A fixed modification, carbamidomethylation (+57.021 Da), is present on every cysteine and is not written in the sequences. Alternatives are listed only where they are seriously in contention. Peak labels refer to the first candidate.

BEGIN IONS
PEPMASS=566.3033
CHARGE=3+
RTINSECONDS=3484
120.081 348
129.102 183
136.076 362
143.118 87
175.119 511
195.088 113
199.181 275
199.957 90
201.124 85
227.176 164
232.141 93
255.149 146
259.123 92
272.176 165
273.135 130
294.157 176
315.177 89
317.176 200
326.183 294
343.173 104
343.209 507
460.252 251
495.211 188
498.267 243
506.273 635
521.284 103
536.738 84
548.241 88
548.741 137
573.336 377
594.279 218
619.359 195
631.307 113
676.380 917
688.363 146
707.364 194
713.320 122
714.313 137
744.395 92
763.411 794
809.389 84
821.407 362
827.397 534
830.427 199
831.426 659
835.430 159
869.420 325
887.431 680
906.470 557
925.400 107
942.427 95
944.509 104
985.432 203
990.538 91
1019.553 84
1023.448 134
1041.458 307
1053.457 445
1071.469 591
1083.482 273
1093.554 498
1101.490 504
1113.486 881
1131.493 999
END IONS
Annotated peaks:
ion	m/z
y1	175.119
y3	343.209
y4	506.273
y5	619.359
y6	676.380
y7	763.411
y9	990.538
b4	495.211
b5	594.279
b6	707.364
b7	821.407
y3-NH3	326.183
a2	273.135
int GHV	294.157
Y immonium	136.076
Proposed peptide: NWGHVINLSGLYPAR
P(correct): 0.99
Next best: none found
Modifications: none
Theoretical neutral mass: 1695.8845 Da
Precursor error: +2.1 ppm
Intensity explained: 31%
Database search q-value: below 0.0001
Observed mass: 1695.888 Da
Stretches of unproven order: N1-H4, P13-A14

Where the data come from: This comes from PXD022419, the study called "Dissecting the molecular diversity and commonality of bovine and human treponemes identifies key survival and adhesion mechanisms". For digestion, trypsin was used. Instrument | Q Exactive.